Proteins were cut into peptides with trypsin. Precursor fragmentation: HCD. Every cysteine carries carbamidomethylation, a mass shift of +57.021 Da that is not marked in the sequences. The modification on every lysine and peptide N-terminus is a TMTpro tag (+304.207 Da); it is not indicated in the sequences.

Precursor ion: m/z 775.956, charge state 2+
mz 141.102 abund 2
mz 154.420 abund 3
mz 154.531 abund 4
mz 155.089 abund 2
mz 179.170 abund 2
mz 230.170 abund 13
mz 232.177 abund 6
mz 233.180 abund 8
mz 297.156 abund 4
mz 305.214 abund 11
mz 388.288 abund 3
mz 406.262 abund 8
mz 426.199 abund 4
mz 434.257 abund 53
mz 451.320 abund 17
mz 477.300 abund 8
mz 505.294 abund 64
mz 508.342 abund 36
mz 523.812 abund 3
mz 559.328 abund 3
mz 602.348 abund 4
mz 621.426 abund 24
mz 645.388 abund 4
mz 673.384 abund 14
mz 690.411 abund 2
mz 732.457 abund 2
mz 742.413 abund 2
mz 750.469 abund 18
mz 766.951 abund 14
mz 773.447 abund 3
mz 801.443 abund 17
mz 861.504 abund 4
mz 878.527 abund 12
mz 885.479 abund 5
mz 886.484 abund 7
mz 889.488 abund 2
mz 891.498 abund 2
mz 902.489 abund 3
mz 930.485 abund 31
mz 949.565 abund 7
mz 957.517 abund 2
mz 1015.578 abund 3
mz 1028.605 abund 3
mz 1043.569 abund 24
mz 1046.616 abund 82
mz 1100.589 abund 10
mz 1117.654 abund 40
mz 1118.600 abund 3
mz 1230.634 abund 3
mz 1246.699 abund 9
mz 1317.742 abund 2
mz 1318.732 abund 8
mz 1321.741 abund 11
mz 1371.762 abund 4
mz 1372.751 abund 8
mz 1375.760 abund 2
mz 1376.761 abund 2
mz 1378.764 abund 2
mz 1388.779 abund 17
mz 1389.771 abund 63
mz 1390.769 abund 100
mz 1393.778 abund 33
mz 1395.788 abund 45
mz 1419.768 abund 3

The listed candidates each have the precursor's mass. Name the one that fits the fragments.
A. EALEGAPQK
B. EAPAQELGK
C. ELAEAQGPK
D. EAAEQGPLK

Answer: B
Looking at matched b and y ions, we get 8 for A, 18 for B, 5 for C and 8 for D.

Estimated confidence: 99%
Peak identities: y7 1046.62; b2 505.29; b1 434.26; y8 1117.65; y2 508.34; b6 930.49; y3 621.43; b7 1043.57; y4 750.47; y1 451.32; b5 801.44; b4 673.38; prec-H2O++ 766.95; y5 878.53; tag ion 305.21; b8 1100.59; a1 406.26; a2 477.30; y6 949.57; y5-NH3 861.50; internal-PAQE 426.20; a4 645.39; internal-PAQ 297.16; b3 602.35; y8++ 559.33; a7 1015.58; a5 773.45; a6 902.49; y7-H2O 1028.61; y7++ 523.81; y4-H2O 732.46